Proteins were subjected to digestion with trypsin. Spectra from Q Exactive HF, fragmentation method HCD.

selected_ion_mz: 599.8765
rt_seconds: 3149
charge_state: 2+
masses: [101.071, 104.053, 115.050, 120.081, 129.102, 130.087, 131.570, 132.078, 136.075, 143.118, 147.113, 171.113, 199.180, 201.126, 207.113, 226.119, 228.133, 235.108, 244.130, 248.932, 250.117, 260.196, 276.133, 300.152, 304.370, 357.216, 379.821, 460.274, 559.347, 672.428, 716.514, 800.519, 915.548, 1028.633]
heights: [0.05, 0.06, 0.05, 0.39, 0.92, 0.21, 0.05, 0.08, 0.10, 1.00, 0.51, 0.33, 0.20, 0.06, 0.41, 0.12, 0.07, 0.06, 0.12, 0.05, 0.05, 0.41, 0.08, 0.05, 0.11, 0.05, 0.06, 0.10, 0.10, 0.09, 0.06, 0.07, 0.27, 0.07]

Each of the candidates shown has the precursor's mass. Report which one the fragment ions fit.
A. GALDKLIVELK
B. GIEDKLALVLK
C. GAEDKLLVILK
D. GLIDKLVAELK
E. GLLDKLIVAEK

Result: D, GLIDKLVAELK. Match counts for b and y ions: 2 for A, 5 for B, 2 for C, 9 for D and 7 for E.

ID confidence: secure
Peak assignments: 129.102 [y1-H2O] | 130.087 [y1-NH3] | 143.118 [a2] | 147.113 [y1] | 171.113 [b2] | 244.130 [internal-DK] | 260.196 [y2] | 300.152 [internal-VAE] | 357.216 [internal-IDK] | 460.274 [y4] | 559.347 [y5] | 672.428 [y6] | 800.519 [y7] | 915.548 [y8] | 1028.633 [y9]